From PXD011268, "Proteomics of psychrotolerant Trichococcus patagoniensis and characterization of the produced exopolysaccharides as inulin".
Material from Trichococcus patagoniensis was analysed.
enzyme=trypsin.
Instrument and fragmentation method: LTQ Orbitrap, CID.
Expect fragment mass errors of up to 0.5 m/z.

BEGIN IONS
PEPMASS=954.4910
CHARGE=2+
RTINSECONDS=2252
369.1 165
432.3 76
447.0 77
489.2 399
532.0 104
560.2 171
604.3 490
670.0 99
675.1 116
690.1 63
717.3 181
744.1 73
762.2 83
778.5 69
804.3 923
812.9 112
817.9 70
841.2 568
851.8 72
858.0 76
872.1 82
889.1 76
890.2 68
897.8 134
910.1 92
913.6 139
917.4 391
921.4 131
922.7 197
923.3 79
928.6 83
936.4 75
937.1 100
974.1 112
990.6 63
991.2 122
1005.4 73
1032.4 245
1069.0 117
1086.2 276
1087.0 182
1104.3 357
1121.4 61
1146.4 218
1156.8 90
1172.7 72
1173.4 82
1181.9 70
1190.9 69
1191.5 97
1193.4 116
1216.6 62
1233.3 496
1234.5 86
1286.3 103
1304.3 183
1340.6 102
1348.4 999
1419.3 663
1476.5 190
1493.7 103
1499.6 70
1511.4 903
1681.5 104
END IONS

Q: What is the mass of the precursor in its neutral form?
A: 1906.967 Da [(m/z − 1.00728) × 2].

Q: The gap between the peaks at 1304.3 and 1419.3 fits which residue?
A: Spacing 115.0 -> aspartate (D), residue mass 115.0.

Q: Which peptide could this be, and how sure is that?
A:
#1 LIGLYDSNDISLDGPTSK | 99%

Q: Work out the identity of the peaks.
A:
  1348.4 y13
  804.3 y8
  1511.4 y14
  1419.3 b13
  841.2 y16^2
  1233.3 y12
  604.3 y6
  489.2 y5
  917.4 y9
  1104.3 b10
  1032.4 y10
  1146.4 y11
  1476.5 b14
  1304.3 b12
  717.3 y7
  560.2 b5
  369.1 a4
  897.8 y17^2
  991.2 b9
  675.1 b6
  812.9 y15^2
  532.0 a5
  1681.5 y16
  1191.5 b11
  1234.5 y12 iso1
  762.2 b7
  1173.4 b11-H2O
  432.3 y4
  744.1 b7-H2O
  1216.6 y12-NH3

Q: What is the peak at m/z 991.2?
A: For m/z 991.2, the assignment is b9: the first 9 residues (LIGLYDSND), charge 1+.

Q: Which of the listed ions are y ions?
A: y4, y5, y6, y7, y8, y9, y10, y11, y12, y13, y14, y15, y16 and y17.

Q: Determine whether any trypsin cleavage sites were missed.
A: No missed sites.